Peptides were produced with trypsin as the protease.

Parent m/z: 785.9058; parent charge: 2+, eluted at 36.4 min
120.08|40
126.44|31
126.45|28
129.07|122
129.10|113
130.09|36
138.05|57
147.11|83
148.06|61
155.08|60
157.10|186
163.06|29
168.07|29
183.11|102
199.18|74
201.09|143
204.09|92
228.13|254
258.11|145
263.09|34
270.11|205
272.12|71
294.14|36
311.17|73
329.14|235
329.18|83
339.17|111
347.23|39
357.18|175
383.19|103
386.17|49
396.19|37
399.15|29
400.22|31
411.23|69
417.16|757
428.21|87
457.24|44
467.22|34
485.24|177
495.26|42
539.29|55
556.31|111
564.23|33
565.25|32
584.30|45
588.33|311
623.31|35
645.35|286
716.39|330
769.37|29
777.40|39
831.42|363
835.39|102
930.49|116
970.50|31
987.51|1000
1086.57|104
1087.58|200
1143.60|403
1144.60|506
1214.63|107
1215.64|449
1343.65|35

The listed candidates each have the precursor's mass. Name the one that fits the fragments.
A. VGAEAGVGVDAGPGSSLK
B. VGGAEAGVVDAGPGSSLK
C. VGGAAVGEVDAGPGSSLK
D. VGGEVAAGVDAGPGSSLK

Best fit: A
Count of matched b and y ions: 17 for A, 10 for B, 9 for C and 10 for D.

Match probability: 99%
Peaks accounted for:
- y11, 987.51
- y13 M+1, 1144.60
- y13, 1143.60
- y9, 831.42
- y8, 716.39
- y6, 588.33
- y7, 645.35
- b3, 228.13
- GAEA internal, 329.14
- b2, 157.10
- b6, 485.24
- b4, 357.18
- GAE internal, 258.11
- AE internal, 201.09
- GA internal, 129.07
- y10, 930.49
- a2, 129.10
- a7, 556.31
- b4-H2O, 339.17
- y14, 1214.63
- y12, 1086.57
- b5, 428.21
- y1, 147.11
- a4, 329.18
- AEA internal, 272.12
- GP internal, 155.08
- b7, 584.30
- a6, 457.24
- y3, 347.23
- prec-NH3++, 777.40
- y1-NH3, 130.09
- b8-H2O, 623.31
- b6-H2O, 467.22
- a5, 400.22